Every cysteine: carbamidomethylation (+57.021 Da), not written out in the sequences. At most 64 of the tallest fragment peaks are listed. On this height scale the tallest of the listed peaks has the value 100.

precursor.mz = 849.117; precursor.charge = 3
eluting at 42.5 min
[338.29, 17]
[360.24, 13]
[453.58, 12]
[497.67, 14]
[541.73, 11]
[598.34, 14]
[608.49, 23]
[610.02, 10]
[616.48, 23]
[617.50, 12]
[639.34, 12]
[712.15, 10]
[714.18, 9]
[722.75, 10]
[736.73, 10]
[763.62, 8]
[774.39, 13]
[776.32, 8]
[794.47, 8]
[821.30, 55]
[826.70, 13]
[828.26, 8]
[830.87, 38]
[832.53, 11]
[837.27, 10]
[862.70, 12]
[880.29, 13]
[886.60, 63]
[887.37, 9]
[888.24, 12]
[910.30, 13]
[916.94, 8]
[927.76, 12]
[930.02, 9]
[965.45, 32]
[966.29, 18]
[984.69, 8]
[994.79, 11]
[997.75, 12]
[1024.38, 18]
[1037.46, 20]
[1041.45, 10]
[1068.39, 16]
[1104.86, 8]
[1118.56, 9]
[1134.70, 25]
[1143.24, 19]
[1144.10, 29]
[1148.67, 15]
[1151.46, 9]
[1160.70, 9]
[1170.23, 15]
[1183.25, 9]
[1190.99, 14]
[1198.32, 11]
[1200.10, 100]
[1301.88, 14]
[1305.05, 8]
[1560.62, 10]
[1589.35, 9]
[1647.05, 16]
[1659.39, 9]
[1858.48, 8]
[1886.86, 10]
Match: IIGGIGVSGGSVAEDM[Oxidation]TVAQAGLDALK (confidence 45%) / IIGGIGVSGGSVAEDM[Oxidation]TVAQAGLDAIK (confidence 45%)
The I/L forms fit the peaks equally well.
Measured neutral mass: 2544.329 Da
Ion assignments under the best match:
[338.29, 17] = none
[360.24, 13] = none
[453.58, 12] = none
[497.67, 14] = none
[541.73, 11] = none
[598.34, 14] = y6-H2O
[608.49, 23] = none
[610.02, 10] = none
[616.48, 23] = y6
[617.50, 12] = y6 13C
[639.34, 12] = none
[712.15, 10] = none
[714.18, 9] = none
[722.75, 10] = none
[736.73, 10] = none
[763.62, 8] = none
[774.39, 13] = none
[776.32, 8] = none
[794.47, 8] = none
[821.30, 55] = b18-H2O^2
[826.70, 13] = none
[828.26, 8] = none
[830.87, 38] = b18^2
[832.53, 11] = none
[837.27, 10] = none
[862.70, 12] = none
[880.29, 13] = none
[886.60, 63] = y9
[887.37, 9] = none
[888.24, 12] = none
[910.30, 13] = none
[916.94, 8] = none
[927.76, 12] = none
[930.02, 9] = b20^2
[965.45, 32] = b21^2
[966.29, 18] = none
[984.69, 8] = none
[994.79, 11] = none
[997.75, 12] = b12
[1024.38, 18] = none
[1037.46, 20] = none
[1041.45, 10] = none
[1068.39, 16] = none
[1104.86, 8] = none
[1118.56, 9] = none
[1134.70, 25] = b25-H2O^2
[1143.24, 19] = none
[1144.10, 29] = none
[1148.67, 15] = none
[1151.46, 9] = none
[1160.70, 9] = none
[1170.23, 15] = none
[1183.25, 9] = none
[1190.99, 14] = none
[1198.32, 11] = none
[1200.10, 100] = b26^2
[1301.88, 14] = none
[1305.05, 8] = none
[1560.62, 10] = none
[1589.35, 9] = none
[1647.05, 16] = none
[1659.39, 9] = none
[1858.48, 8] = none
[1886.86, 10] = none

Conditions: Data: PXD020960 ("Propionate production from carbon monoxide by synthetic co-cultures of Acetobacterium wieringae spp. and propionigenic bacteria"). Species listed for the study: Acetobacterium wieringae and Anaerotignum neopropionicum DSM 3847. Sample details: strain: Acetobacterium wieringae strain JM + Anaerotignum neopropionicum DSM 3847; material: cell pellet; treatment: carbon monoxide with 20 mM acetate; medium: basal medium with 1 mM formate, 0.1 g/L yeast extract, 20 mM acetate, CO/N2/CO2 (50:30:20) headspace; time: day 15; extract: SDS lysate, in-gel trypsin digest; fraction: gel slice 4. Peptides were produced with trypsin as the protease. For these measurements the instrument was LTQ Orbitrap and fragmentation was done by CID. Fragments were measured at unit resolution, so match them within 0.5 m/z.